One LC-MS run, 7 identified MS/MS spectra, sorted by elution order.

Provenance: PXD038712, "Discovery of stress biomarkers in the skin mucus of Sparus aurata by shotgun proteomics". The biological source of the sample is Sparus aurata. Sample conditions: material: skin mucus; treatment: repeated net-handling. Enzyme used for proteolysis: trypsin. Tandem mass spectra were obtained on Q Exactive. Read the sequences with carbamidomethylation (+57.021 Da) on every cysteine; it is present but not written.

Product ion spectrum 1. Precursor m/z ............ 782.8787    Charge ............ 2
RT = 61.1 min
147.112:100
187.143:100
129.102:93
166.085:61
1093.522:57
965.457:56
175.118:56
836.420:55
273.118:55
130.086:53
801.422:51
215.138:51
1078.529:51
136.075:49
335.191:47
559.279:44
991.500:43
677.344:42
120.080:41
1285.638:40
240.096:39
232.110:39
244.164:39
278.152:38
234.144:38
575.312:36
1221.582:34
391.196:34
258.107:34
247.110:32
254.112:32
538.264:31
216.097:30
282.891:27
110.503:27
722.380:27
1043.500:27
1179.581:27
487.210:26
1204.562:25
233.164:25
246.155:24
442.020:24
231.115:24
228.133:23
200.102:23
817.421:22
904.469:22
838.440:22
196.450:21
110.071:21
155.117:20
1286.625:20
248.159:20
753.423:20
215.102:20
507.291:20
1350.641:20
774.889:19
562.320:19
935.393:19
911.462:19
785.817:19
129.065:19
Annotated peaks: 175.12 -> y1 +R | 246.16 -> y2 +A | 575.31 -> y5 +TEV | 722.38 -> y6 +F | 836.42 -> y7 +N | 965.46 -> y8 +E | 1093.52 -> y9 +Q | 1221.58 -> y10 +Q | 215.14 -> b2 +TL | 538.26 -> y9-H2O++ | 1204.56 -> y10-NH3 | 187.14 -> a2 | 120.08 -> F immonium
Sequence: TLEQQENFTEVAR (fairly confident)

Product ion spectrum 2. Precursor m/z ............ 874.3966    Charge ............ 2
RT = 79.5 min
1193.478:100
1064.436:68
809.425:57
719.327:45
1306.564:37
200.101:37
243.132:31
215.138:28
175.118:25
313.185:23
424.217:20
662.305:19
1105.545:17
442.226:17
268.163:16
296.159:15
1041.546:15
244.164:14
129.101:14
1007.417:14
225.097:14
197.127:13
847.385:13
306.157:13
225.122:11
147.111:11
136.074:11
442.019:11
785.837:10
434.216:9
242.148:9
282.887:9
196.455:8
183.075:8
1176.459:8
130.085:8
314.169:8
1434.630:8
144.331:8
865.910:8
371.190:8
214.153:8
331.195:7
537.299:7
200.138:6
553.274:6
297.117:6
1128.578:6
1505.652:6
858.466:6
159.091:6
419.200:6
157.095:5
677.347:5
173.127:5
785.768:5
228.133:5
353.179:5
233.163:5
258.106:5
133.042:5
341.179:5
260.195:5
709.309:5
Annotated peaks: 175.12 -> y1 +R | 306.16 -> y2 +M | 434.22 -> y3 +Q | 662.31 -> y5 +PM | 719.33 -> y6 +G | 847.39 -> y7 +Q | 1007.42 -> y8 +C | 1064.44 -> y9 +G | 1193.48 -> y10 +E | 1306.56 -> y11 +I | 1434.63 -> y12 +Q | 1505.65 -> y13 +A | 243.13 -> b2 +EL | 314.17 -> b3 +A | 442.23 -> b4 +Q | 1176.46 -> y10-NH3 | 225.12 -> b2-H2O | 296.16 -> b3-H2O | 424.22 -> b4-H2O | 537.30 -> b5-H2O | 215.14 -> a2 | 200.10 -> internal AQ | 214.15 -> internal QI-CO | 242.15 -> internal QI | 313.19 -> internal LAQ | 353.18 -> internal QIE-H2O | 371.19 -> internal QIE | 133.04 -> C(cam) immonium
Sequence: ELAQIEGCQGPMQMR (confident)

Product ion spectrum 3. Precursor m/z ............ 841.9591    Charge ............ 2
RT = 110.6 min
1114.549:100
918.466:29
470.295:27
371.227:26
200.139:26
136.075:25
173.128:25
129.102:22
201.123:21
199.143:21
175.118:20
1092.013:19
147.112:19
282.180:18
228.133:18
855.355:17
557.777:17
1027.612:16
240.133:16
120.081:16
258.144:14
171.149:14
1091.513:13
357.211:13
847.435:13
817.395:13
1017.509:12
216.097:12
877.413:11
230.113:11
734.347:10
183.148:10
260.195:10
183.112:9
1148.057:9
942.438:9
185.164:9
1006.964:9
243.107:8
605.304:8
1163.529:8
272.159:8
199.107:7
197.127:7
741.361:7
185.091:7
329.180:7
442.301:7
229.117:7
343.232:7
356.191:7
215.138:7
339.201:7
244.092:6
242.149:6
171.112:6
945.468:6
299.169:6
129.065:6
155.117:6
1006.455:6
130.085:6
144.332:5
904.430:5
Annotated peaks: 147.11 -> y1 +K | 260.20 -> y2 +L | 1114.55 -> y10 | 557.78 -> y10++ | 199.14 -> b2 +VV | 129.10 -> y1-H2O | 130.09 -> y1-NH3 | 357.21 -> y3-H2O | 171.15 -> a2 | 240.13 -> internal VTG-H2O | 258.14 -> internal VTG | 272.16 -> internal TGL | 371.23 -> internal VTGL
Sequence: VVVTGLPPSGSWQDLK (fairly confident)

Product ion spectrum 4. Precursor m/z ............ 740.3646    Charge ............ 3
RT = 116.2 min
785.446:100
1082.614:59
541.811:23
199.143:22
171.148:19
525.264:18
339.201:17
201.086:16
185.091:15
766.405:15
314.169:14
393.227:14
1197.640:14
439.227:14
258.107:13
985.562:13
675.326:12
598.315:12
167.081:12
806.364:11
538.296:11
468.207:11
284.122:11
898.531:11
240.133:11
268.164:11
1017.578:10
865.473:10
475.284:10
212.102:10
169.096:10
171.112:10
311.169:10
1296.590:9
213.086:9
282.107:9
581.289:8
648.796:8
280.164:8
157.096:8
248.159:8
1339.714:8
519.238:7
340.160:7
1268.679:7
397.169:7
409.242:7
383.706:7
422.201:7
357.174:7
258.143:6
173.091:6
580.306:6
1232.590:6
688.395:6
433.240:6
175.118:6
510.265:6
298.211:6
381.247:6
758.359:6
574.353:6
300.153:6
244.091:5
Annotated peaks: 519.24 -> y4 | 675.33 -> y6 +GV | 806.36 -> y7 +M | 1296.59 -> y11 | 648.80 -> y11++ | 199.14 -> b2 +VV | 298.21 -> b3 +V | 258.14 -> y2-H2O | 1232.59 -> y11-CH4SO | 171.15 -> a2
Sequence: VVVSAPSPDAPM[+15.9949]FVMGVNEEK (fairly confident)

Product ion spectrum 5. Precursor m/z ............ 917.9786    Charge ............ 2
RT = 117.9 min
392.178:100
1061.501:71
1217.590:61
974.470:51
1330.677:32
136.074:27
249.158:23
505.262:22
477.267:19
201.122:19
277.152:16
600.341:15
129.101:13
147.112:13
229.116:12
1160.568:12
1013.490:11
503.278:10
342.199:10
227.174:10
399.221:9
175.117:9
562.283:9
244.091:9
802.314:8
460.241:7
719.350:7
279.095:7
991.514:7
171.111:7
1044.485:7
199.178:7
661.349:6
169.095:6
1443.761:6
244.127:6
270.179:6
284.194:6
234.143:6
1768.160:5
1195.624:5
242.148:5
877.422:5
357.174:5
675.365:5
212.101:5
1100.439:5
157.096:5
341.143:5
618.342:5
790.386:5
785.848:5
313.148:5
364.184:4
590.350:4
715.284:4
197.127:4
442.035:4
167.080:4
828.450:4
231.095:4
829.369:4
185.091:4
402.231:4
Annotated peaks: 147.11 -> y1 +K | 503.28 -> y4 +NEL | 719.35 -> y6 +SE | 790.39 -> y7 +A | 877.42 -> y8 +S | 974.47 -> y9 +P | 1061.50 -> y10 +S | 1160.57 -> y11 +V | 1217.59 -> y12 +G | 1330.68 -> y13 +L | 1443.76 -> y14 +I | 277.15 -> b2 +LY | 392.18 -> b3 +D | 505.26 -> b4 +I | 618.34 -> b5 +L | 675.37 -> b6 +G | 129.10 -> y1-H2O | 249.16 -> a2 | 364.18 -> a3 | 477.27 -> a4 | 590.35 -> a5 | 157.10 -> internal GV | 167.08 -> internal SP-H2O | 171.11 -> internal LG | 185.09 -> internal SP | 199.18 -> internal IL-CO | 201.12 -> internal DI-CO | 227.17 -> internal IL | 229.12 -> internal DI | 244.09 -> internal EN | 244.13 -> internal GVS | 270.18 -> internal LGV | 279.10 -> internal YD | 284.19 -> internal ILG | 342.20 -> internal DIL | 357.17 -> internal NEL | 399.22 -> internal DILG | 136.07 -> Y immonium
Sequence: LYDILGVSPSASENELK (confident)

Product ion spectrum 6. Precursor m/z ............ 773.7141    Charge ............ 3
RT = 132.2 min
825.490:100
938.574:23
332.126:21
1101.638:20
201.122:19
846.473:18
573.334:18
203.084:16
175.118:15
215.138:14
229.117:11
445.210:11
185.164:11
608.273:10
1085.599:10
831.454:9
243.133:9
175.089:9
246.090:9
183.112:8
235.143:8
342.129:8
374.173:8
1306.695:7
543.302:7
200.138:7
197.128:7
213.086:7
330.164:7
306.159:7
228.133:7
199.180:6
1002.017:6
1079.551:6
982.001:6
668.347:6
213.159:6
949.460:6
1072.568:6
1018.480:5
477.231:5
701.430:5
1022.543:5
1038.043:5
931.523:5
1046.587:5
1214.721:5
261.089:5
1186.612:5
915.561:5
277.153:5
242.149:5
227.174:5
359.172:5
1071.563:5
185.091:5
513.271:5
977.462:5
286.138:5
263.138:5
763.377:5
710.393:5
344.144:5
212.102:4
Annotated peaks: 175.12 -> y1 +R | 573.33 -> y5 | 701.43 -> y6 +K | 915.56 -> y8 +TL | 1306.70 -> y11 +DFE | 710.39 -> y12++ +I | 831.45 -> y14++ +IE | 1002.02 -> y17++ +PDE | 668.35 -> y17+++
Sequence: DSNPDEIEIDFETLKPSTLR (fairly confident)

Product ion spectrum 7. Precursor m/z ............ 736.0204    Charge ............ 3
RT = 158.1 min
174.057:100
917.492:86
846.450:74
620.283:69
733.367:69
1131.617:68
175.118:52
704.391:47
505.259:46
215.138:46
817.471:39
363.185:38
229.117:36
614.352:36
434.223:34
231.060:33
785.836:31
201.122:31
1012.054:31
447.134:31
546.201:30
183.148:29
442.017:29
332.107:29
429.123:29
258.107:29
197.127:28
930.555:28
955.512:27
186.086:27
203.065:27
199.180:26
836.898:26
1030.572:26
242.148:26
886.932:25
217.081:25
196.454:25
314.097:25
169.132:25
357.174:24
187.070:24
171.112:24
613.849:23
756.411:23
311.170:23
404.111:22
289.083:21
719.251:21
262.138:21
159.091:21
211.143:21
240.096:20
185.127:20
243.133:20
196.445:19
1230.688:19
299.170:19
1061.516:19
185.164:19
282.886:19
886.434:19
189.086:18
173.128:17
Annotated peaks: 262.14 -> y2 +DK | 363.19 -> y3 +T | 434.22 -> y4 +A | 505.26 -> y5 +A | 620.28 -> y6 +D | 733.37 -> y7 +L | 846.45 -> y8 +L | 917.49 -> y9 +A | 1030.57 -> y10 +L | 1131.62 -> y11 +T | 1230.69 -> y12 +V | 174.06 -> b1 +[+42.0106]-M | 289.08 -> b2 +D | 404.11 -> b3 +D | 719.25 -> b6 +TDV | 258.11 -> internal DAA | 314.10 -> internal DDT-H2O | 332.11 -> internal DDT | 357.17 -> internal VEQ | 447.13 -> internal DDTD
Sequence: [+42.0106]-MDDTDVEQVTLALLDAATDK (confident)